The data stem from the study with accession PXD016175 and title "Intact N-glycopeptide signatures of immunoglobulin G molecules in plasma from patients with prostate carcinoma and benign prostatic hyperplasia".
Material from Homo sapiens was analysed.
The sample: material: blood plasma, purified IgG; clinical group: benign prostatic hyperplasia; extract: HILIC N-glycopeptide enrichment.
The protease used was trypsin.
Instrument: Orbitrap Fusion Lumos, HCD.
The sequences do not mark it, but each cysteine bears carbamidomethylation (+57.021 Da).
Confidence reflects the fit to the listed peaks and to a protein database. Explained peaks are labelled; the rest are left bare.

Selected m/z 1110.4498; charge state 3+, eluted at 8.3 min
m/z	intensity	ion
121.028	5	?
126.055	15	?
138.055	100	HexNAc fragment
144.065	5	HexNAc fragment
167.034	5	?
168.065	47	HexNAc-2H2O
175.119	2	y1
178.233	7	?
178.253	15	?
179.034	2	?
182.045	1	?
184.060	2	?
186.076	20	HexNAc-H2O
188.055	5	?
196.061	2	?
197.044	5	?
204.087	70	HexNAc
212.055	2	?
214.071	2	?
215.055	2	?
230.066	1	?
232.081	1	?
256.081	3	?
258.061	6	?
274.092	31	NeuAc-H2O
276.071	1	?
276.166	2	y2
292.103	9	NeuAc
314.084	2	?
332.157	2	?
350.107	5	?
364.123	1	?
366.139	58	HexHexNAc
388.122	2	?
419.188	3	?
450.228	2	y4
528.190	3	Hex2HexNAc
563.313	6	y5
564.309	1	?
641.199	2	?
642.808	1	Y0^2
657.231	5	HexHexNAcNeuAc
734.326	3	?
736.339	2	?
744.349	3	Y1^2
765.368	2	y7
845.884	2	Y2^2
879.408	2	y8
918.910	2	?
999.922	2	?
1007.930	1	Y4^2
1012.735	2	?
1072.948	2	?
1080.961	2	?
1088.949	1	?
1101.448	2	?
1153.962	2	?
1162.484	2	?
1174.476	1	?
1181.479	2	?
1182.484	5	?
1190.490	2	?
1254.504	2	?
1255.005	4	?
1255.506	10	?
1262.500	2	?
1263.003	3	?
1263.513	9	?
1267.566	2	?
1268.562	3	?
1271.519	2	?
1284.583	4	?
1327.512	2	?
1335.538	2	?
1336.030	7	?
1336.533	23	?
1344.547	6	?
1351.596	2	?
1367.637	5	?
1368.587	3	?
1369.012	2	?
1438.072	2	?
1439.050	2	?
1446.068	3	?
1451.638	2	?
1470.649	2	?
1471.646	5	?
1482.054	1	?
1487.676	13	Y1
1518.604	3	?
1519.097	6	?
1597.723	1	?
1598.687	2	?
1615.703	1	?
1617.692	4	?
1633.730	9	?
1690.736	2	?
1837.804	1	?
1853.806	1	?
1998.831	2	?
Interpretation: YKN[Glycan:HexNAc4Hex4NeuAc2]NSDISSTR selected as M+2 [probable]
PTMs: an N-glycan of composition HexNAc4Hex4NeuAc2 on N3
Chemical formula: C130H211N23O77
Bonds covered: 6 of 10
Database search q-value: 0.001
Protein match: Immunoglobulin heavy constant mu (IGHM, P01871)
Residues: 44-54
Observed mass: 3328.328 Da (M+2 peak)